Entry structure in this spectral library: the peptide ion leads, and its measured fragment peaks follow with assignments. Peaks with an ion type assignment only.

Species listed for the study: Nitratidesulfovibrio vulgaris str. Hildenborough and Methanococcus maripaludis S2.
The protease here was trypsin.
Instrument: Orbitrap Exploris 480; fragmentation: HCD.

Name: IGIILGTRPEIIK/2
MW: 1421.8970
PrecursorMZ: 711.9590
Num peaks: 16
102.055 11 E immonium
129.103 100 y1-H2O
130.086 15 y1-NH3
147.113 35 y1
260.197 14 y2
284.198 38 b3
369.287 12 a4
397.283 16 b4
570.362 15 y10 2+
655.423 15 y12 2+
913.551 47 y8
1026.637 46 y9
1050.645 12 b10
1139.725 23 y10
1163.727 18 b11
1276.804 12 b12
ID confidence: confident